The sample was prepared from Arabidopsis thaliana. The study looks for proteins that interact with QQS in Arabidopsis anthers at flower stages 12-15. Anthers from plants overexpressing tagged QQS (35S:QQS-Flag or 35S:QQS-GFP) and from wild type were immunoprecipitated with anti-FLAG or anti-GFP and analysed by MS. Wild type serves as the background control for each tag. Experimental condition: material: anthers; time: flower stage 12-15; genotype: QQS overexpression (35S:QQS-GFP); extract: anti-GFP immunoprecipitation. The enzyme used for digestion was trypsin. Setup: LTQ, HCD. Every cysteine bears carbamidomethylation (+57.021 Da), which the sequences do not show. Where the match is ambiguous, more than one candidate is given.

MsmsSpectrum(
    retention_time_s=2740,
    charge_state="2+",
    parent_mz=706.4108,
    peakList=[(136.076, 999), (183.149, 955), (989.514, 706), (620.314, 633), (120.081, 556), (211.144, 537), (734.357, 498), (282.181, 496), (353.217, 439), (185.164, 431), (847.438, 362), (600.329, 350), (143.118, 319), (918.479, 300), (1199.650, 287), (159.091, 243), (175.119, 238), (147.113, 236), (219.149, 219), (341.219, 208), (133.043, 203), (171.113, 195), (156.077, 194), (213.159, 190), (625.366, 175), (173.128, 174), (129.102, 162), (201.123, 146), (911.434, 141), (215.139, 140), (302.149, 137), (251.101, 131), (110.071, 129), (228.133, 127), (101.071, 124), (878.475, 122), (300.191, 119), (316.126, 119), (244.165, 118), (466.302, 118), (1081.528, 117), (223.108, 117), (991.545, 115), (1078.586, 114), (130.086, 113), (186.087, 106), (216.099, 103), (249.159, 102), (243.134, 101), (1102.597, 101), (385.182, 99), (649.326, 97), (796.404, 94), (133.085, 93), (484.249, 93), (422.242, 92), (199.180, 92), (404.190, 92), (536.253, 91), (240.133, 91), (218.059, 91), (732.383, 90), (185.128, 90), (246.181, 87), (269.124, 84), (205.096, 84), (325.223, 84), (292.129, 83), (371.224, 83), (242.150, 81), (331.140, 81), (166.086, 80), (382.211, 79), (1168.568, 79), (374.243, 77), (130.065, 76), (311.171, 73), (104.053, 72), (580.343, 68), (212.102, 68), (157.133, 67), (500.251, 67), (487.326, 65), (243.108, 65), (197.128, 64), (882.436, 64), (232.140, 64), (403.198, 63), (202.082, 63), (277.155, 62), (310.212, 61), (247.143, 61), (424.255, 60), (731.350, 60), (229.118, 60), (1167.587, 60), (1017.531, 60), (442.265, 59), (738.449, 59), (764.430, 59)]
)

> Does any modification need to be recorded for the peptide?
No modification to report.

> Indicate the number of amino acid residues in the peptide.
Residue count: 13.

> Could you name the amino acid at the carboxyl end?
R (arginine).

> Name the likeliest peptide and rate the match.
VIPIAALNPYQGR
Estimated probability: 0.90

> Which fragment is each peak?
136.076: Imm-Y | 989.514: y9 | 620.314: y5 | 734.357: y6 | 282.181: int PIA | 353.217: int PIAA | 185.164: a2 | 847.438: y7 | 600.329: y11^2 | 918.479: y8 | 1199.650: y11 | 175.119: y1 | 213.159: b2 | 101.071: Imm-Q | 466.302: int PIAAL | 1102.597: y10 | 580.343: int PIAALN | 232.140: y2 | 310.212: b3